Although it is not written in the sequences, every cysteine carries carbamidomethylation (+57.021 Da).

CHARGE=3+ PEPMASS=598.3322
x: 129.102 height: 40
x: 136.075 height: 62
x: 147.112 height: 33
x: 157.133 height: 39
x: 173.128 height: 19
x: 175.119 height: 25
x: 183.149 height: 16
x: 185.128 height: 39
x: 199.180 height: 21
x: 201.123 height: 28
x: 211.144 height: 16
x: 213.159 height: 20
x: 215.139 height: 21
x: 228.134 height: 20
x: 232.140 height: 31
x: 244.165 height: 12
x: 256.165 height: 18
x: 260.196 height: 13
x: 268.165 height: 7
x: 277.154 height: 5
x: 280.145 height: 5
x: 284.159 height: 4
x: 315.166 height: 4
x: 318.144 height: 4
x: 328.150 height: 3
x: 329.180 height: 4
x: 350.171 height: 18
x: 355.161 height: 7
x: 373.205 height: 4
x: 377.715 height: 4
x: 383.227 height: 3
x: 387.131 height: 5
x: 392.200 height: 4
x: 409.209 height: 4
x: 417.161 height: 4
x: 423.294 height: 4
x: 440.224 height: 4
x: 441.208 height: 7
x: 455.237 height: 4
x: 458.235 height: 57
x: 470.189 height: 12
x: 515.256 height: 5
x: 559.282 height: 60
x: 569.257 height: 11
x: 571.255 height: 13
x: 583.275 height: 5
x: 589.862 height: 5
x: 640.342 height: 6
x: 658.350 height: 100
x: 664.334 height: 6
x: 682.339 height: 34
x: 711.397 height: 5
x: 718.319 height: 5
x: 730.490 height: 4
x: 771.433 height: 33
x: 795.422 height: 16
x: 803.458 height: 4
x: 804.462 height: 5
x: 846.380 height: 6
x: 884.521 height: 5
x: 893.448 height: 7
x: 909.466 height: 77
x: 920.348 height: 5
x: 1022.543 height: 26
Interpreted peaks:
mz,ion
658.350,y6
909.466,b8
559.282,y5
458.235,y4
682.339,b6
771.433,y7
232.140,y2
201.123,internal VT
1022.543,b9
175.119,y1
228.134,internal LN
213.159,internal VL
173.128,internal VT-CO
183.149,a2
211.144,b2
795.422,b7
470.189,internal PEQD
569.257,internal PEQDV
355.161,internal PEQ
441.208,y4-NH3
664.334,b6-H2O
640.342,y6-H2O
583.275,b5
280.145,y5++
884.521,y8
440.224,y4-H2O
328.150,internal TPE
Putative peptide: IPEQDVLNILVTPEGR - 0.99
Modified residues: none; Calculated mass: 1791.9731 Da; Mass error: +1.0 ppm; Explained intensity: 60%; Cleavages seen: 11 of 15; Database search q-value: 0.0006; Neutral mass: 1791.975 Da; Residues the ladder does not order: I1-P2, E3-D5, P13-E14

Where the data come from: Protease for the digest: trypsin. Instrument | Q Exactive HF.